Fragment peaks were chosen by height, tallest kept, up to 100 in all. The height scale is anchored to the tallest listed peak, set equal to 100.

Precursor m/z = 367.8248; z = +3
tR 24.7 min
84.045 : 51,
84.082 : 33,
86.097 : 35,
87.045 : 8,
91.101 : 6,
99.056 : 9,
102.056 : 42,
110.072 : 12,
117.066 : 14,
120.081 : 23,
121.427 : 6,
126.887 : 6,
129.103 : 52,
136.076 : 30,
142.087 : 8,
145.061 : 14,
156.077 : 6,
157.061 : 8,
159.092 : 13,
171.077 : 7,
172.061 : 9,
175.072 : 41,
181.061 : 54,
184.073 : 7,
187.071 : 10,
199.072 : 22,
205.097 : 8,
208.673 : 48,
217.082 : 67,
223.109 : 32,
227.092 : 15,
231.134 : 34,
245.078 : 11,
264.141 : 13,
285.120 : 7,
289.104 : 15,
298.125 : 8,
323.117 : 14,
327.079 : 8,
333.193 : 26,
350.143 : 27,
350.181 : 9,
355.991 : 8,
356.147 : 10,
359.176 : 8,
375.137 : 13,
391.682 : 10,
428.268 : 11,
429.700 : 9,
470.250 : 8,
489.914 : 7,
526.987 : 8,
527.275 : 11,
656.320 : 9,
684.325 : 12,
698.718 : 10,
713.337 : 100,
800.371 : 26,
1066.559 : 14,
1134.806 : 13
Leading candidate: DEGSGEGHKW
How sure: very strong, 99%
Also possible: none
Modifications: none | Chemical formula: C46H64N14O18 | Calculated monoisotopic mass: 1100.4523 Da | Precursor mass error: +0.2 ppm | Cleavages seen: 8 of 9 | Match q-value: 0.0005 | Protein: Ubiquitin carboxyl-terminal hydrolase 47 (USP47, Q96K76) | Protein positions: 1042-1051
Peak annotations:
m/z 84.045: immonium E-H2O
m/z 84.082: immonium K-NH3
m/z 102.056: immonium E
m/z 110.072: immonium H
m/z 159.092: immonium W
m/z 205.097: y1
m/z 217.082: a2
m/z 245.078: b2
m/z 264.141: y4++
m/z 333.193: y2
m/z 391.682: y7-H2O++
m/z 470.250: y3
m/z 527.275: y4
m/z 656.320: y5
m/z 713.337: y6
m/z 800.371: y7

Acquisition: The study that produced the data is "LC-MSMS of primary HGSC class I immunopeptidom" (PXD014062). Species sampled: Homo sapiens. Protease treatment was omitted before the peptides were measured. The mass spectrometer was Q Exactive HF.